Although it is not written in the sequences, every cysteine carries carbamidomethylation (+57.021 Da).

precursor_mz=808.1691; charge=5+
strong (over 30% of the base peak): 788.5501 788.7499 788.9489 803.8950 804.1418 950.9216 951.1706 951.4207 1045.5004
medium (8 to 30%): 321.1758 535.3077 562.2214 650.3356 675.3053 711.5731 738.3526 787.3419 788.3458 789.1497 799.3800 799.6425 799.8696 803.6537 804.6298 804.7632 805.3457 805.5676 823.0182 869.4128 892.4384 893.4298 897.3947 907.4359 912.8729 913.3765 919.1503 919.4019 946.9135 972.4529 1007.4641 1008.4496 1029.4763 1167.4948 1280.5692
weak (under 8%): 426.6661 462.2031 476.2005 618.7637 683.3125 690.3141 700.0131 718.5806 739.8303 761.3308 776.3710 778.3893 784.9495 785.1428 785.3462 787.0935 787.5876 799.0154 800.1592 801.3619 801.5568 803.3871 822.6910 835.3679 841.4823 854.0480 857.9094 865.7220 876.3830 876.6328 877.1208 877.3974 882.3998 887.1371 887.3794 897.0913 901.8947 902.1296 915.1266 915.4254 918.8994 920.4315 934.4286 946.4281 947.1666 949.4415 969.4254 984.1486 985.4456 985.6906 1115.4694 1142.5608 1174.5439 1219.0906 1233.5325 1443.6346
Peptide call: VHKECCHGDLLECADDRADLAKYICDNQDTISSK
Reliability: good
Molecular formula: C164H262N50O61S4
Precursor error: +6.7 ppm
Intensity explained: 34%
Bonds covered: 20 of 33
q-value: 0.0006
Protein match: Albumin (ALB, P02769)
Fragment ions:
788.7499,y33^5 2nd isotope
788.5501,y33^5 isotope
788.9489,y33^5 3rd isotope
1167.4948,y10
738.3526,y19^3
788.3458,y33^5
321.1758,y3
913.3765,b15^2 isotope
1007.4641,y9
892.4384,y8
535.3077,y5
804.7632,precursor-17^5
912.8729,b15^2
823.0182,b21^3 isotope
1029.4763,y27^3
675.3053,b11^2
1280.5692,y11
650.3356,y6
869.4128,y15-18^2
562.2214,b9^2
476.2005,b7^2
761.3308,b19^3
799.0154,b20^3
739.8303,b12^2
934.4286,y24^3
618.7637,b10^2
778.3893,y7
1233.5325,b21^2
822.6910,b21^3
700.0131,y18^3
1443.6346,y12

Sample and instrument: Species listed for the study: Homo sapiens and Mus musculus. The proteins underwent trypsin digestion. The measurements were made on Q Exactive.